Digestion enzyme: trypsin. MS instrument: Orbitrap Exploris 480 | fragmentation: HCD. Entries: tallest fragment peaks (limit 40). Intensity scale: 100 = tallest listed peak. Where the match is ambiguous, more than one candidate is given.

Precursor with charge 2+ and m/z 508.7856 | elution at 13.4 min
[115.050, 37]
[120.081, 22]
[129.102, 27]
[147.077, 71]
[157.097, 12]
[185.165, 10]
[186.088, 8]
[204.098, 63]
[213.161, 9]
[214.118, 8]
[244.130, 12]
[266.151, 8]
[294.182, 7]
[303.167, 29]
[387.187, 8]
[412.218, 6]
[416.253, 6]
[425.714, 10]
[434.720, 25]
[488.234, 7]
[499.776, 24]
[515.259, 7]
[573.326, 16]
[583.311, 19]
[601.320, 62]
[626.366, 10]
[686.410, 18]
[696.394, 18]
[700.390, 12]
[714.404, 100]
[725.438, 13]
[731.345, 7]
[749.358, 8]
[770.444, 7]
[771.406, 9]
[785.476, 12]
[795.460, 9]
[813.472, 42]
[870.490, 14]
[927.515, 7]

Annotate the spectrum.
y2 at 147.077, y3 at 204.098, y4 at 303.167, y5 at 416.253, b3 at 387.187, b4 at 488.234, b5 at 601.320, b6 at 714.404, b7 at 813.472, b8 at 870.490, b9 at 927.515, y3-H2O at 186.088, b5-H2O at 583.311, b6-H2O at 696.394, b7-H2O at 795.460, a5 at 573.326, a6 at 686.410, a7 at 785.476, p-H2O^2 at 499.776, GG internal at 115.050, VG-CO internal at 129.102, VG internal at 157.097, IV-CO internal at 185.165, IV internal at 213.161, VGG internal at 214.118

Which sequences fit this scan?
KEETIIVGGA
Estimated probability: 99%

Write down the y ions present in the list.
y2, y3, y4 and y5.

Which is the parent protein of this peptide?
Chaperonin GroEL (groEL, A0A1M4XDI5, Desulfofundulus australicus), residues 326 to 335; it is shared, with other genes numbering 2.

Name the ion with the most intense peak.
Ion: b6. m/z: 714.404. Corresponds to the first 6 residues (KEETII), charge 1+.